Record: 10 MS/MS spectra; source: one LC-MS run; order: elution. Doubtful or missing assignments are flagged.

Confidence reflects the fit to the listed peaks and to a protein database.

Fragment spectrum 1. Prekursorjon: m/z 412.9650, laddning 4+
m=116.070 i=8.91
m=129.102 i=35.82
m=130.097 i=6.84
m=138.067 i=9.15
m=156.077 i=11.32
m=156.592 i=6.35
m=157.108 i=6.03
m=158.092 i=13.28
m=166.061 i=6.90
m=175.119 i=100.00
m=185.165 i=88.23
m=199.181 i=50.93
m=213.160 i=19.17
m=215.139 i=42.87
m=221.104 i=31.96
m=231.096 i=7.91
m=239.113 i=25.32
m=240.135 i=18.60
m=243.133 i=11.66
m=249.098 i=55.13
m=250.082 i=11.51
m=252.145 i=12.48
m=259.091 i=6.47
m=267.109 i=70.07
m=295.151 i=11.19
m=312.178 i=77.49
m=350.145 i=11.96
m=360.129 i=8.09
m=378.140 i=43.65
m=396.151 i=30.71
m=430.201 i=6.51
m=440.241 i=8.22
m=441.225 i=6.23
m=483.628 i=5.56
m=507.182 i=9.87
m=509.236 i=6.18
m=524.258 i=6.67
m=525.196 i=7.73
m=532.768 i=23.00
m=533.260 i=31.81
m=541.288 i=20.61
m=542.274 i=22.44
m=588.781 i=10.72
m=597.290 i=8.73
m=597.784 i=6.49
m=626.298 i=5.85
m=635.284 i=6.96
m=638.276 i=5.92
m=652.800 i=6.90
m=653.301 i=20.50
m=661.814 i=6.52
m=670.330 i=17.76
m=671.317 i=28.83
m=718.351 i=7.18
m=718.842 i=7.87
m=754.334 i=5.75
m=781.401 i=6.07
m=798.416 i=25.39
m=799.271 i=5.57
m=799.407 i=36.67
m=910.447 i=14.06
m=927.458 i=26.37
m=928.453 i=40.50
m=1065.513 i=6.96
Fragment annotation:
y1 +R: 175.119
y2 +H: 312.178
y2(2+): 156.592
y3 +Q: 440.241
y4 +T: 541.288
y5 +E: 670.330
y6 +K: 798.416
y7 +E: 927.458
y8(2+) +H: 532.768
y9(2+) +E: 597.290
y10(2+) +E: 661.814
y11(2+) +L: 718.351
b2 +VL: 213.160
y1-H2O: 157.108
y1-NH3: 158.092
y2-NH3: 295.151
y4-NH3: 524.258
y5-NH3: 653.301
y6-NH3: 781.401
y7-NH3: 910.447
y9-NH3(2+): 588.781
y10-H2O(2+): 652.800
a2: 185.165
int LE-CO: 215.139
int ET: 231.096
int EH-CO: 239.113
int LE: 243.133
int EH-H2O: 249.098
int EE: 259.091
int EH: 267.109
int EEH-H2O: 378.140
int EEH: 396.151
int LEEH: 509.236
int EEHE: 525.196
Best candidate: VLLEEHEKETQHR selected as M+1
P(correct): 0.50
Runners-up: VLLEEHEKETQ[Deamidated]HR - 0.40

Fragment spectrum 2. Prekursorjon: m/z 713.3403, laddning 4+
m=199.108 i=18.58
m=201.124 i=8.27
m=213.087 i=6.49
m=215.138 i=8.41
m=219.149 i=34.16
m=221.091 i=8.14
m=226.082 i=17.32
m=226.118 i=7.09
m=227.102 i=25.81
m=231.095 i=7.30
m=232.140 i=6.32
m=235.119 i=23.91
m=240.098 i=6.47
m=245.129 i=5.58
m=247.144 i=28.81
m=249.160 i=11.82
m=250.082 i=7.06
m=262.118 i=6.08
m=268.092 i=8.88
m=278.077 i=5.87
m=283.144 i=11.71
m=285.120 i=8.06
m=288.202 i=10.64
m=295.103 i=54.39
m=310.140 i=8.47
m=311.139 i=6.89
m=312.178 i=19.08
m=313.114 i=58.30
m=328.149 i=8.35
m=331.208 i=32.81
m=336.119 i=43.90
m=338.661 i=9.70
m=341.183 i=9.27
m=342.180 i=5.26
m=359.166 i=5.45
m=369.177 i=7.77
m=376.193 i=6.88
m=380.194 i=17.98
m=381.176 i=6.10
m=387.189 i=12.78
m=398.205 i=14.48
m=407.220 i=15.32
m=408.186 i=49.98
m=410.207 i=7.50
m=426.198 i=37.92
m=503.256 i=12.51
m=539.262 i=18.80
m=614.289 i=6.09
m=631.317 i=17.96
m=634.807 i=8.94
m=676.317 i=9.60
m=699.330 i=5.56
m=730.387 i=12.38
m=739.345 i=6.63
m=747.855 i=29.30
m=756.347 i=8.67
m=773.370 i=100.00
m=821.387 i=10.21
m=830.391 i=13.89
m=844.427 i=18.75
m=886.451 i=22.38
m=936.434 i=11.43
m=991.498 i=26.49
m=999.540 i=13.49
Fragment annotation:
y2 +HR: 312.178
y10(2+): 634.807
y11(2+) +E: 699.330
y12(2+) +P: 747.855
y13(2+) +F: 821.387
y15(2+) +TE: 936.434
b2 +VF: 247.144
b3 +Y: 410.207
y12-NH3(2+): 739.345
a2: 219.149
Best candidate: VFYLGGNPETEFPETQEEQQGRHR selected as M+2
P(correct): 0.90
PTMs: none
Order not fixed by the main ion series: V1-F2, L4-E9, T10-E11, T15-R22, H23-R24

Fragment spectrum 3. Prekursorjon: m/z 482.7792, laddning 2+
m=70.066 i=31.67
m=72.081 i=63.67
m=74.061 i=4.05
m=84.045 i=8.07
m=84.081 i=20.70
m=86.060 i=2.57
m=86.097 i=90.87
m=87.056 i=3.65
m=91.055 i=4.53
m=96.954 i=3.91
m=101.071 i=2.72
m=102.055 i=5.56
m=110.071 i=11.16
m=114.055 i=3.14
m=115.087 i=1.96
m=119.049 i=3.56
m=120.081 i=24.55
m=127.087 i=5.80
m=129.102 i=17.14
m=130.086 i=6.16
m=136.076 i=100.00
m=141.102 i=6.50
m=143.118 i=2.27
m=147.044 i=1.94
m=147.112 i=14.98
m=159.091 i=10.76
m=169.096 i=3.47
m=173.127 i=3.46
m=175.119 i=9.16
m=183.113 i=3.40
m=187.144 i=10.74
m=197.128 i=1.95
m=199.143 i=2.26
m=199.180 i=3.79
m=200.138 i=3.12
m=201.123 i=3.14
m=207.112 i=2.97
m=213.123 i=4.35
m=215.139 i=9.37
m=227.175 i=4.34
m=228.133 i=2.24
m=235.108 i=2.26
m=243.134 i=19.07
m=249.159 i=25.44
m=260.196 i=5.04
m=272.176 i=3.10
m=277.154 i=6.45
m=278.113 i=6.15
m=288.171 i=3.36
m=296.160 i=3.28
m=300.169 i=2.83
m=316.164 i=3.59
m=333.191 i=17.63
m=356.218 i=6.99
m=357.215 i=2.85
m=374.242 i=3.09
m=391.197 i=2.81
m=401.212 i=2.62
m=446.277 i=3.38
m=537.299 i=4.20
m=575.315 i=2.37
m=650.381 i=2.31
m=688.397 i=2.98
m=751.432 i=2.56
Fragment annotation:
y1 +K: 147.112
y2 +W: 333.191
y3 +I: 446.277
y4 +E: 575.315
y5 +I: 688.397
b2 +YL: 277.154
y1-H2O: 129.102
y1-NH3: 130.086
y2-NH3: 316.164
a2: 249.159
int LI-CO: 199.180
int IE-CO: 215.139
int LI: 227.175
int IE: 243.134
int IW-CO: 272.176
int IW: 300.169
int LIE: 356.218
immonium E-H2O: 84.045
immonium K-NH3: 84.081
immonium L/I: 86.097
immonium E: 102.055
immonium Y: 136.076
immonium W: 159.091
Best candidate: YLIEIWK
P(correct): 0.80

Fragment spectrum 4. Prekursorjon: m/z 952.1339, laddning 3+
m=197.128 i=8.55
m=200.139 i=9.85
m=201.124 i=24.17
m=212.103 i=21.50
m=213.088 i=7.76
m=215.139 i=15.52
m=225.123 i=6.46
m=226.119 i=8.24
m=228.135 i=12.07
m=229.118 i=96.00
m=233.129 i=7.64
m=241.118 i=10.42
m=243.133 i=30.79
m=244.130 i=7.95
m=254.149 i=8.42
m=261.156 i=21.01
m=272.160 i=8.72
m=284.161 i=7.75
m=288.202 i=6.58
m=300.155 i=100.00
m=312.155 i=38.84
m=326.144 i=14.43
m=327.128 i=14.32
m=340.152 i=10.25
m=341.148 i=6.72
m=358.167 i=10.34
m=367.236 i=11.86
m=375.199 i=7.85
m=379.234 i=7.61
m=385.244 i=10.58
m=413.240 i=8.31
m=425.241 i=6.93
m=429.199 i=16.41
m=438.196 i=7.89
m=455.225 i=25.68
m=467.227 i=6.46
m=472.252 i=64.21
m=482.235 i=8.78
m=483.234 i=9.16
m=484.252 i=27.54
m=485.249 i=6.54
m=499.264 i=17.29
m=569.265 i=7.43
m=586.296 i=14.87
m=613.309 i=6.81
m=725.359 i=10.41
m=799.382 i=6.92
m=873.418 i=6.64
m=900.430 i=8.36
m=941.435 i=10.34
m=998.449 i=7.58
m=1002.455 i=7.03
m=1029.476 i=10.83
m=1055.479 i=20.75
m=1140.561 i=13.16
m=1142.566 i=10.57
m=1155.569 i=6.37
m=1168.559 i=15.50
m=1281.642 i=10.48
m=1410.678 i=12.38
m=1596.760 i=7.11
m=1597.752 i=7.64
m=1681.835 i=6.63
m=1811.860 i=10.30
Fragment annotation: no assignments
Best candidate: no confident match

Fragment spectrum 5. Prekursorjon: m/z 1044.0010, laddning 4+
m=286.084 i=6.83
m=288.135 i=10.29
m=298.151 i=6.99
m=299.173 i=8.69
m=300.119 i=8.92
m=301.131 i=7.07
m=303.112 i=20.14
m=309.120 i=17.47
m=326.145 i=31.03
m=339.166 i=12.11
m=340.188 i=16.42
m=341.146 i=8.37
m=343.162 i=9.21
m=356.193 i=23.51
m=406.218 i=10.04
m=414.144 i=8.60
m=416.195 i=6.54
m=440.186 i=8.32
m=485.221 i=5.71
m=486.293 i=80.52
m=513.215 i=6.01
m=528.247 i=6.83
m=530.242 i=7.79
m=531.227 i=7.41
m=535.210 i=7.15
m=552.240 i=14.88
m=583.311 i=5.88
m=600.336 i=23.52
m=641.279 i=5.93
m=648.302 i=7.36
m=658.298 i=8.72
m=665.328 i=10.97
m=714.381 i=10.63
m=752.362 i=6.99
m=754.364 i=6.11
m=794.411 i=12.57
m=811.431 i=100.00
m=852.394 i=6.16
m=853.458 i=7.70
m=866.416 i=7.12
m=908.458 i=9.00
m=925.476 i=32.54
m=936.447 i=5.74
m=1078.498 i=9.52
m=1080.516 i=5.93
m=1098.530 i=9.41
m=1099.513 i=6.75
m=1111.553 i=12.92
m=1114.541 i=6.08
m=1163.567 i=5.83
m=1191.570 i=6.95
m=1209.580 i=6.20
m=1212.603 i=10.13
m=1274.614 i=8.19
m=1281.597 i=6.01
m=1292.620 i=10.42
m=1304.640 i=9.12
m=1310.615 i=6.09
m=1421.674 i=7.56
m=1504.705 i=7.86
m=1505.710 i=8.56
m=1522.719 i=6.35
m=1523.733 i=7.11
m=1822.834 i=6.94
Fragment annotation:
y4: 486.293
y5 +N: 600.336
y6 +N: 714.381
y7 +P: 811.431
y7(2+): 406.218
y8 +N: 925.476
y9 +W: 1111.553
y10 +T: 1212.603
b3 +LNQ: 356.193
b4 +C[Propionamide]: 530.242
b5 +Q: 658.298
y5-NH3: 583.311
y7-NH3: 794.411
b3-NH3: 339.166
b4-NH3: 513.215
b10-H2O: 1209.580
b11-NH3: 1281.597
b16-H2O(2+): 936.447
int TW: 288.135
int INA: 299.173
int WN: 301.131
int QC[Propionamide]: 303.112
int NPN: 326.145
int LEP: 340.188
int NPE: 341.146
int LDN: 343.162
int C[Propionamide]QL: 416.195
int NPNN: 440.186
int C[Propionamide]QLD: 531.227
int PNNPE: 552.240
int PNNPEL: 665.328
Best candidate: LNQC[Propionamide]QLDNINALEPDHRVESEAGLTETWNPNNPELK
P(correct): 0.40

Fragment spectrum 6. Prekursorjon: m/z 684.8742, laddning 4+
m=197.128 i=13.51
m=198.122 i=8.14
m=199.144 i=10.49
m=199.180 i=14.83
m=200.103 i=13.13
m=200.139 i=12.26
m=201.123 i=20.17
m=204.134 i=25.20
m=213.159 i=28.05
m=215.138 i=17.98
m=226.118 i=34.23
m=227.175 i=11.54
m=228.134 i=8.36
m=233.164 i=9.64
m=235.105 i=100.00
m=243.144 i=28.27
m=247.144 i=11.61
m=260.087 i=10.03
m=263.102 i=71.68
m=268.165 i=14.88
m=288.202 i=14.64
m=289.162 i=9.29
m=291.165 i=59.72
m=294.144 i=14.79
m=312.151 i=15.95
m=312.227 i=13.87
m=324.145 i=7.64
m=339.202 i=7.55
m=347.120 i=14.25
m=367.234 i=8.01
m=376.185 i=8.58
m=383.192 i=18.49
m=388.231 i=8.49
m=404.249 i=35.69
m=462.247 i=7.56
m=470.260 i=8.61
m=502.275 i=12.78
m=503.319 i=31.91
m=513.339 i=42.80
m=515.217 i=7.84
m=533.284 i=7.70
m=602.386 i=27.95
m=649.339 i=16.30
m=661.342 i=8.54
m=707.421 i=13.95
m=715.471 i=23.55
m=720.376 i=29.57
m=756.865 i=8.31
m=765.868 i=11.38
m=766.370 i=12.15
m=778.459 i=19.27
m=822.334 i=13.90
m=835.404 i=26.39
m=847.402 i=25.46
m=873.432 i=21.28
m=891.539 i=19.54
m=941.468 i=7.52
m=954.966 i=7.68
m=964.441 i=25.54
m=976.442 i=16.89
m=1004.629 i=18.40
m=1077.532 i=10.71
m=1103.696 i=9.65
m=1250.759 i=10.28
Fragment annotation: no assignments
Best candidate: not identified

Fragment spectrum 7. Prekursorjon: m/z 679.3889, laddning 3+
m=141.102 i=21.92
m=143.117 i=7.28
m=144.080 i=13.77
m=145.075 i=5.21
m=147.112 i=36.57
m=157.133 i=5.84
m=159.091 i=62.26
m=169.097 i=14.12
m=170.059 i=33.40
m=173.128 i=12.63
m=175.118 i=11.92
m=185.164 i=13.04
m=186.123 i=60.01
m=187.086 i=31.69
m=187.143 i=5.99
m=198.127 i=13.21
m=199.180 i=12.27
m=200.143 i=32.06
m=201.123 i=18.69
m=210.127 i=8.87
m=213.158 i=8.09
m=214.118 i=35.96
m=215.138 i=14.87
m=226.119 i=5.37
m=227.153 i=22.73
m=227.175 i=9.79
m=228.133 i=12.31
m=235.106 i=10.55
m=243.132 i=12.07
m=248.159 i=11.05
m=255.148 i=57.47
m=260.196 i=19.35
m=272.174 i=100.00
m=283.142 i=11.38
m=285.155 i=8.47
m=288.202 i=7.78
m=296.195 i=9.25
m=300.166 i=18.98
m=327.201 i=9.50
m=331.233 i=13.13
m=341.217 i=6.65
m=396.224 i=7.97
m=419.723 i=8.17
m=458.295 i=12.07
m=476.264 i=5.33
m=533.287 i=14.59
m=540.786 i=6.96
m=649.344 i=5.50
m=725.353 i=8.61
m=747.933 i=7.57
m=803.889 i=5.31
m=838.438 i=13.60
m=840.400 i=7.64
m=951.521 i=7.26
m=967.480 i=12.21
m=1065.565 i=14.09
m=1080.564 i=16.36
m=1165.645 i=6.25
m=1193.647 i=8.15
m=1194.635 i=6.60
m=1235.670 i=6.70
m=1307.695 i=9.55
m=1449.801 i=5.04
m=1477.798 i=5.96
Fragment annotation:
y1 +K: 147.112
y2 +T: 248.159
y4 +PL: 458.295
y13(2+): 649.344
b2 +NV: 214.118
b3 +I: 327.201
b13: 1165.645
b4-H2O: 396.224
a2: 186.123
Best candidate: NVISIVLGGGPGTHLYPLTK
P(correct): 0.80

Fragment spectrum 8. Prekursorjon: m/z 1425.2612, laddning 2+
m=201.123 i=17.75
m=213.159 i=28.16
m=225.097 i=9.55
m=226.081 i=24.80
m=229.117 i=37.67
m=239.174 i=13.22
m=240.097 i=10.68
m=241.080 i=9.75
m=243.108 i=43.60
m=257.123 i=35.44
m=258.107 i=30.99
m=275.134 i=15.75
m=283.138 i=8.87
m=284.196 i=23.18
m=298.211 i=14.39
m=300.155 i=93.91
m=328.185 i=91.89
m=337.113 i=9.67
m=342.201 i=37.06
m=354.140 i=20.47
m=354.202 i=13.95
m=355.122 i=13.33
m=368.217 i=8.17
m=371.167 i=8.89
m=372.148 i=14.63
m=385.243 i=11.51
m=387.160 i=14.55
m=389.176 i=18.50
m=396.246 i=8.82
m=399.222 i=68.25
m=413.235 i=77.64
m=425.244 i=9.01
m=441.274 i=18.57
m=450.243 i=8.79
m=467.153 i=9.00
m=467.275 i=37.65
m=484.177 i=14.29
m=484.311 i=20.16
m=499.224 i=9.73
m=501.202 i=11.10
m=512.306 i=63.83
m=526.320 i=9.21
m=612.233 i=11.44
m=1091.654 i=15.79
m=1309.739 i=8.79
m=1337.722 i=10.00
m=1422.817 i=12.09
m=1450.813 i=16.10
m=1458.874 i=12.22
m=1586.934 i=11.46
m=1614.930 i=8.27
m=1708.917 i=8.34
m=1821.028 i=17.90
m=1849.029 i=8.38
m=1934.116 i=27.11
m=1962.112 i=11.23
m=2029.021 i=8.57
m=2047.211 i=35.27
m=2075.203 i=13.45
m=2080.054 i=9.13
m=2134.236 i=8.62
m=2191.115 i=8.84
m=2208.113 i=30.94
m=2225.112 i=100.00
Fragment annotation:
y2 +QQ: 275.134
y3 +N: 389.176
y18: 2029.021
y20 +PV: 2225.112
b2 +VL: 213.159
b3 +D: 328.185
b4 +L: 441.274
b5 +A: 512.306
b10: 1091.654
b15: 1614.930
b17 +SF: 1849.029
b18 +L: 1962.112
b19 +L: 2075.203
y2-H2O: 257.123
y2-NH3: 258.107
y3-H2O: 371.167
y3-NH3: 372.148
y4-H2O: 499.224
y20-NH3: 2208.113
a5: 484.311
a15: 1586.934
a17: 1821.028
a18: 1934.116
a19: 2047.211
int PGQ: 283.138
int LAI: 298.211
int DLA: 300.155
int LDL: 342.201
int SGNQ: 387.160
int LDLA: 413.235
Best candidate: VLDLAIPVNRPGQIQSFLLSGNQNQQ
P(correct): 0.50
Runners-up: VLDLAIPVNRPGQLQSFLLSGNQNQQ - 0.50

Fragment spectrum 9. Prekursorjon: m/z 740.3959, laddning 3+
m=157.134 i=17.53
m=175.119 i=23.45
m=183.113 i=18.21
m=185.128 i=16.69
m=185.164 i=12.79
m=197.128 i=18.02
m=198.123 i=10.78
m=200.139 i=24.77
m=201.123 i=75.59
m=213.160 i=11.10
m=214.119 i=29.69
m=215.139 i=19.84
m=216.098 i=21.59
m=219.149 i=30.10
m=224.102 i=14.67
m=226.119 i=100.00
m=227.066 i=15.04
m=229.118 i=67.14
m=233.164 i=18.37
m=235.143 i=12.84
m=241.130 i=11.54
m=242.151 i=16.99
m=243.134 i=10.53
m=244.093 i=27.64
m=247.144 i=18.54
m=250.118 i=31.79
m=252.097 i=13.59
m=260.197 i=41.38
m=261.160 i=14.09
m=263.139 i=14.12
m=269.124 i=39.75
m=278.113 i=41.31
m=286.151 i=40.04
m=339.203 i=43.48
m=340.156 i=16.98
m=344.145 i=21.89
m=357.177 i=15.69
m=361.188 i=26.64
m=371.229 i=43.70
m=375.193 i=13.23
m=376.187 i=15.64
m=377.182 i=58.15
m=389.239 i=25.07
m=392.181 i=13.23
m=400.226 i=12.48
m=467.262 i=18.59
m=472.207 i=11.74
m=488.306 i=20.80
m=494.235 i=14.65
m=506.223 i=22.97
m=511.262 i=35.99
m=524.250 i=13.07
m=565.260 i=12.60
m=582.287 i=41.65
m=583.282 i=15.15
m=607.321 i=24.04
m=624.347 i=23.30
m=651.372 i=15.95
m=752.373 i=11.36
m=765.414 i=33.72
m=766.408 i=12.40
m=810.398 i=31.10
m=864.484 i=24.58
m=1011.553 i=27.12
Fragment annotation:
y2 +IK: 260.197
y3 +E: 389.239
y4 +V: 488.306
y5 +Y: 651.372
y6 +N: 765.414
y7 +V: 864.484
y8 +F: 1011.553
b2 +K[Carbamyl]N: 286.151
b4 +PQ: 511.262
b5 +L: 624.347
y3-H2O: 371.229
b2-NH3: 269.124
b4-NH3: 494.235
b5-NH3: 607.321
int PQL: 339.203
int DLD: 344.145
int LQD: 357.177
int FVN: 361.188
int DIF: 376.187
int VNY: 377.182
int YVE: 392.181
int PQLQ: 467.262
int QDLD: 472.207
int NYVE: 506.223
int FVNY: 524.250
int PQLQD: 582.287
Best candidate: K[Carbamyl]NPQLQDLDIFVNYVEIK
P(correct): 0.80
Runners-up: [Carbamyl]-KNPQLQDLDIFVNYVEIK - 0.10

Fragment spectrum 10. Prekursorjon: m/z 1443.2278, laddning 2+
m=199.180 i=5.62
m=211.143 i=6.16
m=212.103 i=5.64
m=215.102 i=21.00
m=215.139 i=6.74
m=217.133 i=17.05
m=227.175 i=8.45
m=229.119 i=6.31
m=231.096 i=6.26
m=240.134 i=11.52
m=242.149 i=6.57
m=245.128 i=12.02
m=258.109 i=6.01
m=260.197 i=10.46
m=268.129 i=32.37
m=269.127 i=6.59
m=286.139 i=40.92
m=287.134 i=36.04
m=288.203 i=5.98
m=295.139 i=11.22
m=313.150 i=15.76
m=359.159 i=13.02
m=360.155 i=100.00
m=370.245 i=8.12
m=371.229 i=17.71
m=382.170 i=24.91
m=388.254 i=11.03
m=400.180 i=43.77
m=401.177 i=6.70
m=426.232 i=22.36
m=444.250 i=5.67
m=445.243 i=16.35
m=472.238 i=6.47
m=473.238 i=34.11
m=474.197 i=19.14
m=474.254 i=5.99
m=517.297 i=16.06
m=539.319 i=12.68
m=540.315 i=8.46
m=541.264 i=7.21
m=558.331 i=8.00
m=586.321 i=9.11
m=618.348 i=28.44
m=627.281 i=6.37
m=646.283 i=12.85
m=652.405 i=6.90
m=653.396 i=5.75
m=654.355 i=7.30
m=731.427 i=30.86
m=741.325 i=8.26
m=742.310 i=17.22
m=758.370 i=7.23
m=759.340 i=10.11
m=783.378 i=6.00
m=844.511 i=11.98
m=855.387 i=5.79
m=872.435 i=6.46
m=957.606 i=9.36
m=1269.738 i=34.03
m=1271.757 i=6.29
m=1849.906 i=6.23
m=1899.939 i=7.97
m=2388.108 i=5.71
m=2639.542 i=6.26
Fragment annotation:
y2 +LK: 260.197
y3 +Q: 388.254
y4 +E: 517.297
y5 +T: 618.348
y6 +L: 731.427
y7 +I: 844.511
y11: 1269.738
y17: 1899.939
b3 +[Carbamyl]-ATA: 287.134
b4 +N: 401.177
y3-H2O: 370.245
y3-NH3: 371.229
b3-H2O: 269.127
b6-H2O: 627.281
b7-H2O: 742.310
int LGD: 286.139
int PSQ-H2O: 295.139
int PSQ: 313.150
int PFD: 360.155
int PSQL: 426.232
int LTEQ: 472.238
int PFDL: 473.238
int NPFD: 474.197
int PSQLI: 539.319
int PFDLL: 586.321
int PSQLIL: 652.405
Best candidate: [Carbamyl]-ATANPFDLLGDDVEDPSQLILTEQLK
P(correct): 0.35

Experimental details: Proteins were proteolysed with trypsin. The data were collected using HCD fragmentation.